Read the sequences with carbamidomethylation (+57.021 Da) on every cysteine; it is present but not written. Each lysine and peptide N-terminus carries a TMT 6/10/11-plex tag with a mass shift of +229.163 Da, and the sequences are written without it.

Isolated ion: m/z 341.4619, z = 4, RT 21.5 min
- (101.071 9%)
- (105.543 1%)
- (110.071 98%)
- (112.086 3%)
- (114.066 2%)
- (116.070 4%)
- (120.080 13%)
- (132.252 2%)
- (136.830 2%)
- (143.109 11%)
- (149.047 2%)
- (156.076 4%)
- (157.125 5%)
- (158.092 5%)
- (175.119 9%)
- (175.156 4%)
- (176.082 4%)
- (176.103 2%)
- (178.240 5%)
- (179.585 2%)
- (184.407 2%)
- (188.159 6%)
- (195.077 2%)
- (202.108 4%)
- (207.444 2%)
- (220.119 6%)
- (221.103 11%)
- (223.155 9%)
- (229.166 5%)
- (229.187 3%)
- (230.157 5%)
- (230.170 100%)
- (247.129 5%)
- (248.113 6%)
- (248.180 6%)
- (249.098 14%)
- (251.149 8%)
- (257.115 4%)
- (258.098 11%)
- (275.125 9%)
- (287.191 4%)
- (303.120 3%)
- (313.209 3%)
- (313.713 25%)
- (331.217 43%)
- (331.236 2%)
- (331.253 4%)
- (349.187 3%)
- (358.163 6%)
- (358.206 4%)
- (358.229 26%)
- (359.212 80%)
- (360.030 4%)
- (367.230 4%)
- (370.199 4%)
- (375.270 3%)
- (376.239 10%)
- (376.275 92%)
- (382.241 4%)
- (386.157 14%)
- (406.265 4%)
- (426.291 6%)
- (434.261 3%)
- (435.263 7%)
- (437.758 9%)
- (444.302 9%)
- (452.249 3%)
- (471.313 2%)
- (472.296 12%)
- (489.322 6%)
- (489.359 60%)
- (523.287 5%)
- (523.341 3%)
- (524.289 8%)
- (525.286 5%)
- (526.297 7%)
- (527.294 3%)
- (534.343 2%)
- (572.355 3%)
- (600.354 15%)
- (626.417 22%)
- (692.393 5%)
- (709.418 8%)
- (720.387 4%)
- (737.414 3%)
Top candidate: EIQHHLK
Posterior probability: 0.98
Mods: only the fixed ones
Elemental formula: C56[13C]8H105N15[15N]2O15
Calculated mass: 1361.8185 Da
Error: -0.0 ppm
Explained intensity: 66%
Bonds covered: 6 of 6
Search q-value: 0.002
Precursor neutral mass: 1361.818 Da
Order not fixed by the main ion series: none
What each peak is:
* 101.071 = imm. Q
* 110.071 = imm. H
* 223.155 = int. HL-28
* 230.170 = tag ion
* 247.129 = int. HH-28
* 251.149 = int. HL
* 275.125 = int. HH
* 313.713 = y3^2
* 331.217 = a1
* 359.212 = b1
* 376.275 = y1
* 382.241 = y4^2
* 437.758 = y5-17^2
* 444.302 = a2
* 472.296 = b2
* 489.359 = y2
* 572.355 = a3
* 600.354 = b3
* 626.417 = y3
* 709.418 = a4
* 720.387 = b4-17
* 737.414 = b4

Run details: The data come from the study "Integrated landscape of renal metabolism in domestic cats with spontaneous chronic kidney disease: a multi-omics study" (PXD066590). The sample under study is from Felis catus. Experimental condition: material: kidney cortex. The proteins underwent trypsin digestion. Measurements were performed with Orbitrap Fusion Lumos as the instrument.